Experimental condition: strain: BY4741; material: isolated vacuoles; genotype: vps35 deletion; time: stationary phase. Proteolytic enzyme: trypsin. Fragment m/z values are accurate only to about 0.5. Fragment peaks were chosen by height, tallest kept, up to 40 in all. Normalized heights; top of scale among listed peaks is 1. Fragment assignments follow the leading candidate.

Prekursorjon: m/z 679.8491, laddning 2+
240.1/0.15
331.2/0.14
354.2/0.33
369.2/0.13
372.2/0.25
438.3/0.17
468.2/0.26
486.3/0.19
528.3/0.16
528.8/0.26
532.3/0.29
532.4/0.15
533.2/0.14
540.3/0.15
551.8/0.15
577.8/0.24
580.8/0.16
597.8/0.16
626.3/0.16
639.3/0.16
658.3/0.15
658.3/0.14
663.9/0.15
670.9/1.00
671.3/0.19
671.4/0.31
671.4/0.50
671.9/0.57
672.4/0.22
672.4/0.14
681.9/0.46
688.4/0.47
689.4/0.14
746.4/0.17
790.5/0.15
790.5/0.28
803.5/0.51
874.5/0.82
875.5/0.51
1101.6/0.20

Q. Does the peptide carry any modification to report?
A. None.

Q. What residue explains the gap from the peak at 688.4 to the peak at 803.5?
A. The peaks are 115.1 apart, matching aspartate (D) with residue mass 115.0.

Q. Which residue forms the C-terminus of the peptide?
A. K, that is, lysine.

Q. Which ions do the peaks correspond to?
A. 532.3 (y4), 688.4 (y6), 803.5 (y7), 874.5 (y8), 1101.6 (y10), 372.2 (b3), 671.3 (b6), 240.1 (b2-H2O), 354.2 (b3-H2O), 468.2 (b4-NH3), 528.3 (a5), 670.9 (precursor-H2O^2+), 689.4 (y6 iso1), 875.5 (y8 iso1)

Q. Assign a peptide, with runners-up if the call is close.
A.
1. EQNIADGVEQKK, near certain

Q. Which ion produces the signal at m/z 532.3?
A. Peak at m/z 532.3, assigned y4: the last 4 residues (EQKK), charge 1+.

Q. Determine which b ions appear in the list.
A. b3 and b6.

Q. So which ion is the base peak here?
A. m/z 670.9 = precursor-H2O^2+; the whole peptide after loss of water.

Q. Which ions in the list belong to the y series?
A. y4, y6, y7, y8 and y10.